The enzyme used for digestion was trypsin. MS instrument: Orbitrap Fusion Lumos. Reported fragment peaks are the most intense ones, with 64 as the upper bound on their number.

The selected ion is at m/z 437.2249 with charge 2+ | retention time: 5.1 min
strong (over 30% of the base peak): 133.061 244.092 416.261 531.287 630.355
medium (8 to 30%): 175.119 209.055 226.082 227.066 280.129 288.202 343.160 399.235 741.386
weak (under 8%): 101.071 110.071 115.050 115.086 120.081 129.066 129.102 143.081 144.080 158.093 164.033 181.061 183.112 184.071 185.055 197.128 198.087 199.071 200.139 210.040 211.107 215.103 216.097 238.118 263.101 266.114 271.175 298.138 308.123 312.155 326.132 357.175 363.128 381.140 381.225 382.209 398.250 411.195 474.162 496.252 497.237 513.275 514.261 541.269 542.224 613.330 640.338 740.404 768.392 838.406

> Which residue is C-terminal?
R, that is, arginine.

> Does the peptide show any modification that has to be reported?
None.

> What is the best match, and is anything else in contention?
1. DQVDQLR, probability 99%

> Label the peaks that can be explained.
imm Q 101.071; y1-NH3+ 158.093; y1+ 175.119; int VD 215.103; a2+ 216.097; b2-H2O+ 226.082; b2-NH3+ 227.066; b2+ 244.092; y2-NH3+ 271.175; y2+ 288.202; b3-NH3+ 326.132; b3+ 343.160; int DQL 357.175; y3-H2O+ 398.250; y3-NH3+ 399.235; y3+ 416.261; y4-H2O+ 513.275; y4-NH3+ 514.261; y4+ 531.287; y5-NH3+ 613.330; y5+ 630.355; y6-H2O+ 740.404; y6-NH3+ 741.386

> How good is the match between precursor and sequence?
We calculate m/z 437.2249, so the error is +0.1 ppm.

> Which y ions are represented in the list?
y1, y2, y3, y4 and y5.

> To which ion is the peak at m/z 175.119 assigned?
The m/z 175.119 peak is y1+, meaning the last residue (R), charge 1+.